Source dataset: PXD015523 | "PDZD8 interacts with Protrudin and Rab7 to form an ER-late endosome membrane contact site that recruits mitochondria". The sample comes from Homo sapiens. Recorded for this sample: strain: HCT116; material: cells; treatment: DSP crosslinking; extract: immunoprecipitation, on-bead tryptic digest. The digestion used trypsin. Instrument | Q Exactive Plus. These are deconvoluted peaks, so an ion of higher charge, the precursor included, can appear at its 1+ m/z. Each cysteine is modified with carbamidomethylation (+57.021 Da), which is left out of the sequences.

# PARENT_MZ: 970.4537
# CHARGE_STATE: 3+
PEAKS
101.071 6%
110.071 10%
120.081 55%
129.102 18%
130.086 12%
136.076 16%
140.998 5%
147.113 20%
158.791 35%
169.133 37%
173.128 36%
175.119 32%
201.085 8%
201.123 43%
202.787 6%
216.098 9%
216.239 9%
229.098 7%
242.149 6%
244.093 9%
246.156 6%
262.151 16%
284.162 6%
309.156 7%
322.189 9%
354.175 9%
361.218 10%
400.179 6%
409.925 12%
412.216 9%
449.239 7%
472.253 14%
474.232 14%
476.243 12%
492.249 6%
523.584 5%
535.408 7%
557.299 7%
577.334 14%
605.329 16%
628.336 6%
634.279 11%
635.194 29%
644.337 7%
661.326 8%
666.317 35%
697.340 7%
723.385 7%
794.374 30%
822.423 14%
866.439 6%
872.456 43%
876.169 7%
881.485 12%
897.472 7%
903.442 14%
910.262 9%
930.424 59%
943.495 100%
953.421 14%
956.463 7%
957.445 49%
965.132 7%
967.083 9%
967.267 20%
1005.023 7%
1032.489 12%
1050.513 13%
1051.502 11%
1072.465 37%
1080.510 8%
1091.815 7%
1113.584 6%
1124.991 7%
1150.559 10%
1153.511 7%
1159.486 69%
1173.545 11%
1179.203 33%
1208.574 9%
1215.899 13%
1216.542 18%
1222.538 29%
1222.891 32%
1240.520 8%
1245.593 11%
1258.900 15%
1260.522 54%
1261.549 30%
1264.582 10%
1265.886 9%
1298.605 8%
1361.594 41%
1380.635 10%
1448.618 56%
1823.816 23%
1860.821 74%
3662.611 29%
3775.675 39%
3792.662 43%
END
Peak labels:
175.119  y1
262.151  y2
361.218  y3
476.243  y4
666.317  y5
794.374  y6
957.445  y7
1072.465  y8
1159.486  y9
1361.594  y11
1448.618  y12
930.424  y16^2
201.123  b2
492.249  b5
605.329  b6
1050.513  b11
474.232  b5-H2O
644.337  b7-H2O
903.442  b10-H2O
1032.489  b11-H2O
173.128  a2
577.334  a6
284.162  int(PVS)
412.216  int(PVSQ)
101.071  Imm-Q
120.081  Imm-F
136.076  Imm-Y
Proposed peptide: SIFSGIGSTAEPVSQSTTSDYQW(kyn)DVSR 90%
Molecular formula: C124H189N33O48; Error: +1.0 ppm; Explained intensity: 38%; Bond coverage: 15 of 26; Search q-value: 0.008; Source protein: Protein LYRIC (MTDH, Q86UE4); Position in protein: 344-370; Organism: Homo sapiens; Neutral mass: 2908.339 Da